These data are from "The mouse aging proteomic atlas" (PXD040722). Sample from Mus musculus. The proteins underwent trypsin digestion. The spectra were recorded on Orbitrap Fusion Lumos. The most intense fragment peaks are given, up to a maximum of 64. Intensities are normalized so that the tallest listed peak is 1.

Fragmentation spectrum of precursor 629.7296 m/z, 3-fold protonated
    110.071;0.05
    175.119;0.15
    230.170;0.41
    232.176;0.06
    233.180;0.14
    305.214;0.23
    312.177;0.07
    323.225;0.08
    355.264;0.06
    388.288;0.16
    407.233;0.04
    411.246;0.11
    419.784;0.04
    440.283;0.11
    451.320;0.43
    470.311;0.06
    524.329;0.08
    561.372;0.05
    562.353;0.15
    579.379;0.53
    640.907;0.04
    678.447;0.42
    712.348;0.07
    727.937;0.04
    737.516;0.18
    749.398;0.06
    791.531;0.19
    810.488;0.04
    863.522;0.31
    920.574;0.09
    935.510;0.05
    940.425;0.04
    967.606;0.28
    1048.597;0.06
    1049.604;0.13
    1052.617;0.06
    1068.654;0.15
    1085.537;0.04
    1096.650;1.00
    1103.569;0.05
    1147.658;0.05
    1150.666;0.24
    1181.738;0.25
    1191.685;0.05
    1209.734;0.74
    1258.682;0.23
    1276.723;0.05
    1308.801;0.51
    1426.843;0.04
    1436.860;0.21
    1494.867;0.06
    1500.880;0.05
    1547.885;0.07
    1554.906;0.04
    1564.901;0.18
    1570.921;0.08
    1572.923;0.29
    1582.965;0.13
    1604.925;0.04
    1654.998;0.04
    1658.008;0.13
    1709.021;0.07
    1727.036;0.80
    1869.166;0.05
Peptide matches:
1. (+304.21)-K(+304.21)TEEIVQK(+304.21), 0.99
Modified residues: a TMTpro tag on the N-terminus, a TMTpro tag on K1 and a TMTpro tag on K8 | Elemental formula: C66[13C]21H150N14[15N]6O24 | Calculated mass: 1886.1658 Da | Source protein: Peroxisomal carnitine O-octanoyltransferase (Crot, Q9DC50) | Species: Mus musculus | Neutral mass: 1886.167 Da
Peak identities: y1+ +K(+304.21) 451.320 | y2+ +Q 579.379 | y3+ +V 678.447 | y4+ +I 791.531 | y5+ +E 920.574 | y7+ +TE 1150.666 | b1+ +(+304.21)-K(+304.21) 737.516 | b2++ +T 419.784 | b3+ +E 967.606 | b4+ +E 1096.650 | b5+ +I 1209.734 | b6+ +V 1308.801 | b7+ +Q 1436.860 | y2-H2O+ 561.372 | y2-NH3+ 562.353 | a4+ 1068.654 | a5+ 1181.738 | tag ion 305.214